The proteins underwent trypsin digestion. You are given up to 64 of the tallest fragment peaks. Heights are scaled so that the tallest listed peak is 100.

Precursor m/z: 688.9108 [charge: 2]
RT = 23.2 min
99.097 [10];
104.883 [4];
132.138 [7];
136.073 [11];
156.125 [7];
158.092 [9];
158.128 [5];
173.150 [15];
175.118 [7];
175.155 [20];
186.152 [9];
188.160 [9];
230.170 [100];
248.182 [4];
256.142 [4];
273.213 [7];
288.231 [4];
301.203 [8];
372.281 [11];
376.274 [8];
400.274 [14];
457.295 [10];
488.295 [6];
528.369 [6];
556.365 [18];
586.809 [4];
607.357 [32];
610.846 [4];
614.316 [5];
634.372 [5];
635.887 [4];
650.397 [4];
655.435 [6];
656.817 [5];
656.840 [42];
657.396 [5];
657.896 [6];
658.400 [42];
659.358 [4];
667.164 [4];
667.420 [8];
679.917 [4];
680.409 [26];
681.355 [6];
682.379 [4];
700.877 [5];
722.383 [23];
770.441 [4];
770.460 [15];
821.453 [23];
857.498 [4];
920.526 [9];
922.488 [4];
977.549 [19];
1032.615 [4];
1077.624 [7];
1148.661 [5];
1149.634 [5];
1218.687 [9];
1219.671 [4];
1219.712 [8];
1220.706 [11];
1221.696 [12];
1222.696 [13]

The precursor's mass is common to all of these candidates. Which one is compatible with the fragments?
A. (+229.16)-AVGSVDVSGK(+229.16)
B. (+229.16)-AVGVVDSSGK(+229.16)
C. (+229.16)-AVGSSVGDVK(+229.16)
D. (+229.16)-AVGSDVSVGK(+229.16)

Option B. In terms of matched b and y ions, the counts are 7 for A, 13 for B, 6 for C and 7 for D.

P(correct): 99%
Assignments: 230.170 -> cleaved tag | 273.213 -> a1 | 301.203 -> b1 | 372.281 -> a2 | 376.274 -> y1 | 400.274 -> b2 | 457.295 -> b3 | 528.369 -> a4 | 556.365 -> b4 | 607.357 -> y4 | 655.435 -> b5 | 679.917 -> p-H2O(2+) | 680.409 -> p-NH3(2+) | 722.383 -> y5 | 770.460 -> b6 | 821.453 -> y6 | 857.498 -> b7 | 920.526 -> y7 | 977.549 -> y8